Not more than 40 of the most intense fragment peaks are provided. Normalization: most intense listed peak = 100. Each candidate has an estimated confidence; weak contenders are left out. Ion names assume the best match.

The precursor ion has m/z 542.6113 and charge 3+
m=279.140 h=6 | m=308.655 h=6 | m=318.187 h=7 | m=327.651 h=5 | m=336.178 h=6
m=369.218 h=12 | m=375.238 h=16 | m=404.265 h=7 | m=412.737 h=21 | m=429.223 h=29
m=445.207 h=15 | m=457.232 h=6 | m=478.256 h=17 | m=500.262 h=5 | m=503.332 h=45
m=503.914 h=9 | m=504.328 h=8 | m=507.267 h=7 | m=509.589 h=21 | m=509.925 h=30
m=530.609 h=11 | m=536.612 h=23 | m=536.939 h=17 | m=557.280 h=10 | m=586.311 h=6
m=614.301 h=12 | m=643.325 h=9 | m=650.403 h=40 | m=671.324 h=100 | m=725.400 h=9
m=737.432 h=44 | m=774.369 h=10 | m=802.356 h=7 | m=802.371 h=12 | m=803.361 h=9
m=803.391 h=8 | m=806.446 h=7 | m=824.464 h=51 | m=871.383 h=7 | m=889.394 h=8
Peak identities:
* 279.140 = b6++
* 327.651 = b8-NH3++
* 369.218 = y6++
* 375.238 = y3
* 412.737 = y7++
* 429.223 = b4
* 445.207 = b10++
* 478.256 = y8++
* 500.262 = b5
* 503.332 = y4
* 536.612 = precursor-H2O+++
* 536.939 = precursor-NH3+++
* 557.280 = b6
* 586.311 = a7
* 614.301 = b7
* 643.325 = a8
* 650.403 = y5
* 671.324 = b8
* 737.432 = y6
* 774.369 = a9
* 802.356 = b9
* 806.446 = y7-H2O
* 824.464 = y7
* 871.383 = b10-H2O
* 889.394 = b10
Match: RGSQAGGGMSSFKTRV 0.99
Modified residues: none | Chemical formula: C66H112N24O22S | Theoretical neutral mass: 1624.8104 Da | Residues the ladder does not order: R1-Q4, T14-V16

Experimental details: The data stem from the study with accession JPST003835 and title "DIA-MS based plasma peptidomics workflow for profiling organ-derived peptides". The sample comes from Mus musculus. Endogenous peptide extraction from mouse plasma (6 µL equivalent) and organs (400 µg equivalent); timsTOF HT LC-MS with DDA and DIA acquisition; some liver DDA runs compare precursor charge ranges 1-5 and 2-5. Conditions of this sample: material: muscle; extract: endogenous peptide extract. The samples were not digested with a protease. Acquired on timsTOF HT.